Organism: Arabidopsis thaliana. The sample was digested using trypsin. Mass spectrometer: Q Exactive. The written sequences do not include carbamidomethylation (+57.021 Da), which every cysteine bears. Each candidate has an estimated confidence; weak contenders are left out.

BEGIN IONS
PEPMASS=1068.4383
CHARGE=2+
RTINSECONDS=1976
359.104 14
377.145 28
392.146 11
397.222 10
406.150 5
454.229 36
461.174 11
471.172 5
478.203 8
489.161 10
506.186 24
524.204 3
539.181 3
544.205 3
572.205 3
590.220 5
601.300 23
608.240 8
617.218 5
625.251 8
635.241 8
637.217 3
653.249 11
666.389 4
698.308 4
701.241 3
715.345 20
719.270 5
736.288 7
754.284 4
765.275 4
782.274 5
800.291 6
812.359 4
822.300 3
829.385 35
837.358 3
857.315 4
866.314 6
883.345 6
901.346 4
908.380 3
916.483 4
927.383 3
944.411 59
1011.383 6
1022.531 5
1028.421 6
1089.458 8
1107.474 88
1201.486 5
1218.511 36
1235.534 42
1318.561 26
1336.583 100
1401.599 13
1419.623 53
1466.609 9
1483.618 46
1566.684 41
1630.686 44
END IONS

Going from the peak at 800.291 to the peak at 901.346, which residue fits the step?
Delta = 101.055; match: threonine (T) (residue mass 101.048).

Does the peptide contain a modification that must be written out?
Yes. The peptide carries the following: oxidation on M6.

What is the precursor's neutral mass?
A neutral mass of 2134.862 Da follows from (m/z − 1.00728) × 2.

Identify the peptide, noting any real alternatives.
FNDEFM(ox)TQYDNNFGYSK
P(correct): 99%
Next best: nothing close

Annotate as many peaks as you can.
377.145 → b3+
392.146 → int DEF
454.229 → y4+
489.161 → b4-NH3+
506.186 → b4+
539.181 → int DEFM(ox)
601.300 → y5+
635.241 → b5-H2O+
698.308 → y6-NH3+
715.345 → y6+
782.274 → b6-H2O+
800.291 → b6+
812.359 → y7-NH3+
829.385 → y7+
901.346 → b7+
927.383 → y8-NH3+
944.411 → y8+
1011.383 → b8-H2O+
1089.458 → y9-H2O+
1107.474 → y9+
1218.511 → y10-NH3+
1235.534 → y10+
1318.561 → y11-H2O+
1336.583 → y11+
1419.623 → y12-CH4SO+
1483.618 → y12+
1566.684 → y13-CH4SO+
1630.686 → y13+

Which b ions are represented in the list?
b3, b4, b6 and b7.

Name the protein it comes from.
Glutamate--glyoxylate aminotransferase 1 (GGAT1, Q9LR30), residues 464 to 480.